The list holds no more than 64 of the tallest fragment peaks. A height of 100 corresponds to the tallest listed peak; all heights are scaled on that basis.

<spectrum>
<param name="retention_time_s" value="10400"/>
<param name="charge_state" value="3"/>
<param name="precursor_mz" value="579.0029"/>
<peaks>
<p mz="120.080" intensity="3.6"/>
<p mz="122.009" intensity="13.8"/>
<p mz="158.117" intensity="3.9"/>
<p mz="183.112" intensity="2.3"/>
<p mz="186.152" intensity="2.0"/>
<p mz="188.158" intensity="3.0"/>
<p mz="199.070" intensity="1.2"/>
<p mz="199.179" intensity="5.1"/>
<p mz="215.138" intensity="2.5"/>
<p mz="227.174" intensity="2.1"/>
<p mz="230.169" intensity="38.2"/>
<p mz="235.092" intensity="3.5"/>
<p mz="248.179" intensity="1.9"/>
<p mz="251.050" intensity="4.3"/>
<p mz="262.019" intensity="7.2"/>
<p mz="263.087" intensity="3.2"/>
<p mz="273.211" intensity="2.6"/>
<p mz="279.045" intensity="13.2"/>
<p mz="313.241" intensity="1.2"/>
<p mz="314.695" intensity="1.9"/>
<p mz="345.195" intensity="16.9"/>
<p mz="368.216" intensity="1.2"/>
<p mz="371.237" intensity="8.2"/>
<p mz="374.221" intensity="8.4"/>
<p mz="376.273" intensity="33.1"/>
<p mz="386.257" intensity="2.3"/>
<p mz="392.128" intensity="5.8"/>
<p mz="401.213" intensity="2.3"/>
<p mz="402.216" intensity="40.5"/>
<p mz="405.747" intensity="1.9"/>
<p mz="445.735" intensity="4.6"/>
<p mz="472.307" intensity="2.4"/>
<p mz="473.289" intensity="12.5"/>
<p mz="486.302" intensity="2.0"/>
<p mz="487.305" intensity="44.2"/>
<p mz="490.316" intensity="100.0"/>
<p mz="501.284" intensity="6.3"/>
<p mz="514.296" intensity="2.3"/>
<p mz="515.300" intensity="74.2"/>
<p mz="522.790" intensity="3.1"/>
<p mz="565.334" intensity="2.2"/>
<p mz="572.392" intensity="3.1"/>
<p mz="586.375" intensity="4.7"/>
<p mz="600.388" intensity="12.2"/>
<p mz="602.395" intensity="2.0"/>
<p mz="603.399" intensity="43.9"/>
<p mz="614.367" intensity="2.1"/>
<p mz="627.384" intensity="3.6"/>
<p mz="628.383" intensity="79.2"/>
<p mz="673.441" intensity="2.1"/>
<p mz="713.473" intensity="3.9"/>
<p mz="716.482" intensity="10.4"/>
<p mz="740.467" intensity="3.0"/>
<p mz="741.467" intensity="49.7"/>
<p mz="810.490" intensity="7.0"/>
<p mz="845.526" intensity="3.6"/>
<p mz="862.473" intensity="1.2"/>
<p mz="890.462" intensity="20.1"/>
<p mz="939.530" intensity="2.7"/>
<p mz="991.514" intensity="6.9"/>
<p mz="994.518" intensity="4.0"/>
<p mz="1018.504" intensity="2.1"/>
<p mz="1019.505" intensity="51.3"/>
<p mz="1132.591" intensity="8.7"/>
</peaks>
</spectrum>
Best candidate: [TMT6plex]-DGIILC[Methylthio]ELINK[TMT6plex]
ID confidence: fairly high, 90%
Theoretical neutral mass: 1733.9825 Da | Mass error: +2.5 ppm | Share of listed intensity explained: 86% | Bonds covered: 10 of 10 | Observed mass: 1733.987 Da | Residues the ladder does not order: none
Peak labels:
| m/z | ion |
|---|---|
| 199.18 | int II-CO |
| 227.17 | int II |
| 230.17 | whole tag |
| 235.09 | int LC[Methylthio]-CO |
| 251.05 | int C[Methylthio]E-CO |
| 263.09 | int LC[Methylthio] |
| 279.05 | int C[Methylthio]E |
| 345.20 | b1+ |
| 374.22 | a2+ |
| 376.27 | y1+ |
| 392.13 | int LC[Methylthio]E |
| 402.22 | b2+ |
| 472.31 | y2-H2O+ |
| 473.29 | y2-NH3+ |
| 487.31 | a3+ |
| 490.32 | y2+ |
| 515.30 | b3+ |
| 586.38 | y3-NH3+ |
| 600.39 | a4+ |
| 603.40 | y3+ |
| 628.38 | b4+ |
| 713.47 | a5+ |
| 716.48 | y4+ |
| 741.47 | b5+ |
| 845.53 | y5+ |
| 862.47 | a6+ |
| 890.46 | b6+ |
| 991.51 | a7+ |
| 994.52 | y6+ |
| 1019.51 | b7+ |
| 1132.59 | b8+ |

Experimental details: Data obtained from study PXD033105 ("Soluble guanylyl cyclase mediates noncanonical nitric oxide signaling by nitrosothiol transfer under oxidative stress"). The study covers Mus musculus and Rattus norvegicus. The peptides result from digestion with trypsin. MS/MS acquired on Q Exactive HF.